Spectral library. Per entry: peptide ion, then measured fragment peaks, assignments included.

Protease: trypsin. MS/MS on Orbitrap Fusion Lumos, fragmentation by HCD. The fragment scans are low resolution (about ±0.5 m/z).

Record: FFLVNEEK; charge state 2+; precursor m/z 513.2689
185.16 31
199.26 28
233.13 21
244.13 53
258.22 23 y2-H2O+
259.07 19
267.15 702 a2+
268.13 119
276.14 72 y2+
295.09 266 b2+
296.30 45
327.25 33
343.29 25
373.16 69
387.13 30 y3-H2O+
388.26 25
405.25 43 y3+
408.22 41 b3+
440.30 21
456.34 45
472.22 23
486.39 23
495.20 28
501.17 28
502.22 27
519.34 154 y4+
520.25 47 y4+ M+1
585.33 27
601.32 26 y5-NH3+
618.36 353 y5+
619.34 99 y5+ M+1
624.37 30
655.44 23
714.41 26 y6-NH3+
731.44 999 y6+
732.42 292
733.24 27
826.47 37
878.49 363 y7+
879.52 104
Probability: 99%

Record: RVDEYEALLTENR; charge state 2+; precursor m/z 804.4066
175.12 217 y1+
181.12 160
187.10 123
215.18 134
272.19 158 y2-NH3+
289.20 372 y2+
292.14 486
293.10 186
371.21 420 b3+
405.27 200
443.24 135
497.37 207
500.24 163 b4+
782.62 175
786.58 216
787.53 182
792.42 172 b6+
795.84 999 p-H2O++
796.46 622
816.51 176 y7+
863.47 208 b7+
872.51 207
873.53 142
974.59 136
976.60 196 b8+
1089.59 367 b9+
1090.61 154
1108.67 169 y9+
1138.64 126
1202.67 188
1237.62 286 y10+
1238.65 286
1291.75 132
1315.81 159
1319.72 286 b11+
1320.61 145 b11+ M+1
1352.74 122 y11+
1433.89 134
1434.87 118
1451.74 200 y12+
Probability: 99%

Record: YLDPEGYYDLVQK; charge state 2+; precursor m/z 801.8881
185.04 170
199.12 308
219.07 163
227.21 202
243.06 247
249.14 778 a2+
258.09 265 y2-NH3+
277.11 386 b2+
284.14 211
347.18 176
374.10 214 b3-H2O+ or y3+
392.23 406 b3+
429.32 254
447.20 434
487.32 204 y4+
495.38 163
542.22 301
546.52 189
556.37 167
562.28 226
598.39 186
602.32 312 y5+
606.50 927 y10++
610.41 165
655.48 187
725.34 294
757.52 210
758.42 194
765.43 260 y6+
784.32 283
785.29 224
820.36 161 b7-H2O+
823.57 457
928.46 209 y7+
985.47 428 y8+
986.45 360
1211.61 999 y10+
1212.63 636 y10+ M+1
1326.75 474 y11+
1327.69 271 y11+ M+1
Probability: 99%

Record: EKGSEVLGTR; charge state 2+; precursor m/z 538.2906
175.15 67 y1+
215.15 82
222.22 44
240.16 253 b2-H2O+
241.10 46
297.20 35 b3-H2O+
333.25 148 y3+
375.30 52
408.32 65
416.89 146
446.31 207 y4+
447.29 45 y4+ M+1
465.39 51
468.36 41
473.69 216 y9++
474.36 176
486.41 45
495.27 35
513.18 36
520.12 111
520.90 111
529.17 999 p-H2O++
529.87 509
545.40 167 y5+
546.37 58 y5+ M+1
583.32 35
584.31 38
589.33 90
590.30 35
612.34 44 b6-H2O+
674.49 123 y6+
704.42 240
705.35 125
706.36 36
761.46 151 y7+
762.46 49 y7+ M+1
818.50 974 y8+
819.47 413 y8+ M+1
832.46 119
833.47 61
Probability: 99%

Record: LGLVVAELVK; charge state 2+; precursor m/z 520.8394
171.07 172 b2+
185.20 139
213.12 85
239.18 78
246.24 73 y2+
270.20 70
281.07 63
282.07 58
283.22 46
284.19 350 b3+
285.14 71
299.12 93
300.15 127
301.11 53
314.20 69
355.27 135 a4+
356.22 41
359.29 91 y3+
383.30 93 b4+
385.28 44
399.24 51
413.32 146
416.08 53
484.34 56
488.39 79 y4+
494.40 65
502.30 61
503.27 102
512.38 153
559.41 324 y5+
560.40 95 y5+ M+1
658.47 999 y6+
659.41 361 y6+ M+1
682.45 56 b7+
757.54 745 y7+
758.51 299 y7+ M+1
870.68 162 y8+
871.66 73 y8+ M+1
927.65 505 y9+
928.64 302 y9+ M+1
Probability: 98%